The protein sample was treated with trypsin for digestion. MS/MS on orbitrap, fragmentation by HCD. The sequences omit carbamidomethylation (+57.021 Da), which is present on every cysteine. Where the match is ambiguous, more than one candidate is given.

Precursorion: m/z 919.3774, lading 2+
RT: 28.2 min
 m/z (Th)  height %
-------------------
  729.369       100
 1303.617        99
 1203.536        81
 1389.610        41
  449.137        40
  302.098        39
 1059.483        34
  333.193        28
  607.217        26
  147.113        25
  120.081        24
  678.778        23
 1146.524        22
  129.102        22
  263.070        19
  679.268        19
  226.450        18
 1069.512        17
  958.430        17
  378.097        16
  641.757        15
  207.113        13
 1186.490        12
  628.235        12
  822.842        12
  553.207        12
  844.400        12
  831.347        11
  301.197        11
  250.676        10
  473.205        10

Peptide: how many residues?
Peptide length = 16 residues.

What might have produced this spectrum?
{"ADDM(ox)WGSTNDPNNAWK": "99%"}

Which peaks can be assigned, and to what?
147.113 y1, 333.193 y2, 729.369 y6, 844.400 y7, 958.430 y8, 1059.483 y9, 1146.524 y10, 1203.536 y11, 1389.610 y12, 302.098 b3, 449.137 b4, 129.102 y1-H2O, 1186.490 y11-NH3, 628.235 b6-CH4SO, 263.070 internal-DM(ox), 378.097 internal-DDM(ox)

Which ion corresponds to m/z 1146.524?
The annotation at m/z 1146.524 is y10, which stands for the last 10 residues (STNDPNNAWK), charge 1+.